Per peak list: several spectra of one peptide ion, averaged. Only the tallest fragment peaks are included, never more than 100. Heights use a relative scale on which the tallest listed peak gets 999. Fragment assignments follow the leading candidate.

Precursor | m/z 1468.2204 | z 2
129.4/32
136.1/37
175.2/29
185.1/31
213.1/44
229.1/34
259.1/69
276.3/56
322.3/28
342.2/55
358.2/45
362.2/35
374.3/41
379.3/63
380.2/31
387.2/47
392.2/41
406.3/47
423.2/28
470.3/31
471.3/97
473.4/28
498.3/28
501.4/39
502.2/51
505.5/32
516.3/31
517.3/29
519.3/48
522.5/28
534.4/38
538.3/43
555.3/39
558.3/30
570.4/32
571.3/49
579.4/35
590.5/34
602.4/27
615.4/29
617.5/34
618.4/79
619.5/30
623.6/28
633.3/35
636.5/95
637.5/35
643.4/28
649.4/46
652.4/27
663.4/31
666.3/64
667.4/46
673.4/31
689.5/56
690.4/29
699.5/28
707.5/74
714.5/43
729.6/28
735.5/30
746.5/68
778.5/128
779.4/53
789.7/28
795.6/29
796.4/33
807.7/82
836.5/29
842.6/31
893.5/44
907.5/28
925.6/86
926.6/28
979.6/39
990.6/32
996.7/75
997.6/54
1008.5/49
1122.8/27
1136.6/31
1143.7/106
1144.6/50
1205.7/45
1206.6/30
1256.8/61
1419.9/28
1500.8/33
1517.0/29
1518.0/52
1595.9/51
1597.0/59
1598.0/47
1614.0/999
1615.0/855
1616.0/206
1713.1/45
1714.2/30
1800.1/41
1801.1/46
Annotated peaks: 175.2 [y1]; 322.3 [y2]; 379.3 [y3]; 579.4 [y5]; 636.5 [y6]; 707.5 [y7]; 778.5 [y8]; 925.6 [y9]; 996.7 [y10]; 1143.7 [y11]; 1256.8 [y12]; 1614.0 [y15]; 807.7 [y15^2]; 1713.1 [y16]; 1800.1 [y17]; 342.2 [b3]; 471.3 [b4]; 746.5 [b6]; 893.5 [b7]; 1008.5 [b8]; 1136.6 [b9]; 362.2 [y3-NH3]; 689.5 [y7-H2O]; 907.5 [y9-H2O]; 979.6 [y10-NH3]; 1595.9 [y15-H2O]; 1597.0 [y15-NH3]; 729.6 [b6-NH3]; 990.6 [b8-H2O]; 1205.7 [b10-H2O]; 590.5 [a5]; 637.5 [y6+i]; 779.4 [y8+i]; 926.6 [y9+i]; 997.6 [y10+i]; 1144.6 [y11+i]; 1598.0 [y15-NH3+i]; 1615.0 [y15+i]; 1714.2 [y16+i]; 1801.1 [y17+i]
ID: IVEEFQM(ox)DQSVPPYLFAFAAGSIGFR
Probability: 99%
Also possible: none found
Molecular formula: C137H199N31O39S; Monoisotopic mass: 2934.4262 Da; Matched intensity: 62%; Bonds covered: 19 of 25; Stretches of unproven order: I1-E3, F5-Q6, P12-Y14, S22-I23

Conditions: The sample was sourced from Zea mays. Precursors were fragmented using HCD. MS2 resolution: low (0.5 m/z tolerance).